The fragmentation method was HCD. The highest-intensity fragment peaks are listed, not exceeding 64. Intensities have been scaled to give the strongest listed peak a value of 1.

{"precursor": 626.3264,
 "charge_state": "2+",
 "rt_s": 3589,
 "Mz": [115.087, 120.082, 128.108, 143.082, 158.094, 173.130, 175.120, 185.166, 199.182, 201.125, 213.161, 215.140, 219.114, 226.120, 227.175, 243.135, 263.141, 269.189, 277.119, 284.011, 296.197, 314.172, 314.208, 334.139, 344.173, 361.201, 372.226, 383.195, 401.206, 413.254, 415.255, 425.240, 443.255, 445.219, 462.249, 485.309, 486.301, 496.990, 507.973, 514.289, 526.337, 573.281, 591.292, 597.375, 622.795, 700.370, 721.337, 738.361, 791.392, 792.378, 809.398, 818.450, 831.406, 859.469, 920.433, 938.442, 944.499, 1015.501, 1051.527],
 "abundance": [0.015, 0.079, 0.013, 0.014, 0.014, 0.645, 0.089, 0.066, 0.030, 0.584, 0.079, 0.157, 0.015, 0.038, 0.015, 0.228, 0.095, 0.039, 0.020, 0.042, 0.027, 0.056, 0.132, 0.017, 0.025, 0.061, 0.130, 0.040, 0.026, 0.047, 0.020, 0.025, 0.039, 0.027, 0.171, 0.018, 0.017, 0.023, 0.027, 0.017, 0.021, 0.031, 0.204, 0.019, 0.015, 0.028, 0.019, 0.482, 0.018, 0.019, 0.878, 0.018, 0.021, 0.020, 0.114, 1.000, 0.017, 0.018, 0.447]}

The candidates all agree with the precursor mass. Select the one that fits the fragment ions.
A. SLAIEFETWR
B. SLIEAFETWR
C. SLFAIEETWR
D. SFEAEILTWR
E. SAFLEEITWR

Selected: B, SLIEAFETWR. Tally of matched b and y ions: 8 for A, 12 for B, 6 for C, 3 for D and 3 for E.

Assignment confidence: 0.99
Explained peaks:
mz,ion
120.082,Imm-F
158.094,y_1-17
173.130,a_2
175.120,y_1
199.182,int. LI-28
201.125,b_2
215.140,int. IE-28
219.114,int. AF
227.175,int. LI
243.135,int. IE
277.119,int. FE
296.197,b_3-18
314.172,int. IEA
314.208,b_3
344.173,y_2-17
361.201,y_2
415.255,a_4
425.240,b_4-18
443.255,b_4
445.219,y_3-17
462.249,y_3
514.289,b_5
573.281,y_4-18
591.292,y_4
721.337,y_5-17
738.361,y_5
791.392,y_6-18
792.378,y_6-17
809.398,y_6
920.433,y_7-18
938.442,y_7
1051.527,y_8